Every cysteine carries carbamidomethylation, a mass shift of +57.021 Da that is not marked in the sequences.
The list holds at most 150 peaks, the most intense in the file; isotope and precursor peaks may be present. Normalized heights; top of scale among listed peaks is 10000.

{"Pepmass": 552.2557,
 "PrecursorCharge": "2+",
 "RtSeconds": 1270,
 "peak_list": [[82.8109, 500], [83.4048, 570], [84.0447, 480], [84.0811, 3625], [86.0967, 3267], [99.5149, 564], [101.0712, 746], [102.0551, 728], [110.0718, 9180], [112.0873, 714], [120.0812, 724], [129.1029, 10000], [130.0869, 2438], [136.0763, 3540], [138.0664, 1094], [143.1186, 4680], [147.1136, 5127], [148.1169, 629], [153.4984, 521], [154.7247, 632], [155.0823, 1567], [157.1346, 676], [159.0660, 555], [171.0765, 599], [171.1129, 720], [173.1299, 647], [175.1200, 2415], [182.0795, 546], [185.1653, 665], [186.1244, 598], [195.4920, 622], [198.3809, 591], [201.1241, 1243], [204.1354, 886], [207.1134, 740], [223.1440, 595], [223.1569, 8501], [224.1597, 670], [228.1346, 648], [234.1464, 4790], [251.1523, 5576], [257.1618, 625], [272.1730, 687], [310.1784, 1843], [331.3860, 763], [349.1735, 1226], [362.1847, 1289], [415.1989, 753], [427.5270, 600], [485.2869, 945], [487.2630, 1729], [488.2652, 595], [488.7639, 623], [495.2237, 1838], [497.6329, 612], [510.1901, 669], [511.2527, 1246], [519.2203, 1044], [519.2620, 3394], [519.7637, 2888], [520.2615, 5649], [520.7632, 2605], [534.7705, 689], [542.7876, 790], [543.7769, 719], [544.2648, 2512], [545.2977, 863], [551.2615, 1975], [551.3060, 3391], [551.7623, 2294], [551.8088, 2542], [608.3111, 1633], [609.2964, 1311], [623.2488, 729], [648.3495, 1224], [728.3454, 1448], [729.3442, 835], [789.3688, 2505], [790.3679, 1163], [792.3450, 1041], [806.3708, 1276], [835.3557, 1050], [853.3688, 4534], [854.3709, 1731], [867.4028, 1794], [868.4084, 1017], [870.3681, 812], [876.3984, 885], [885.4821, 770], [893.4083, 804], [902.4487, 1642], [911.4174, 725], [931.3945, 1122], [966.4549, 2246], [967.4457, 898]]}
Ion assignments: 147.1136 [y1+], 234.1464 [y2+], 349.1735 [y3+], 609.2964 [y5+], 853.3688 [y7+], 966.4549 [y8+], 251.1523 [b2+], 495.2237 [b4+], 608.3111 [b5+], 870.3681 [b7+], 129.1029 [y1-H2O+], 130.0869 [y1-NH3+], 545.2977 [y5-CH4SO+], 789.3688 [y7-CH4SO+], 835.3557 [y7-H2O+], 902.4487 [y8-CH4SO+], 362.1847 [b3-H2O+], 806.3708 [b7-CH4SO+], 893.4083 [b8-CH4SO+], 223.1569 [a2+], 520.2615 [p-CH4SO++], 84.0447 [imm E-H2O], 84.0811 [imm K-NH3], 86.0967 [imm L/I], 102.0551 [imm E], 110.0718 [imm H], 148.1169 [y1+ M+1], 224.1597 [a2+ M+1], 520.7632 [p-CH4SO++ M+1], 790.3679 [y7-CH4SO+ M+1], 854.3709 [y7+ M+1]
Best match: HIEDLM[+15.9949]N[+0.9840]SK
Assignment confidence: 0.99
PTMs: oxidation on M6 and deamidation on N7
Error: +0.3 ppm
Matched intensity: 54%
Bond coverage: 7 of 8
Measured neutral mass: 1102.497 Da

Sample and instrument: Sample organism: Prevotella intermedia ATCC 25611 = DSM 20706. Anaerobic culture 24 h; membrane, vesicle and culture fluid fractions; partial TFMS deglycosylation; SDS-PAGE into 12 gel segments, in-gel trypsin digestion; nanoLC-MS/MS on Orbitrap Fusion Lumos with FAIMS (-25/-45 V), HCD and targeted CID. Recorded for this sample: strain: ATCC 25611; medium: brain-heart infusion and tryptic soy broth with hemin, vitamin K and cysteine; time: 24 h growth. Proteins were subjected to digestion with trypsin. The experiment used Orbitrap Fusion Lumos as its mass spectrometer.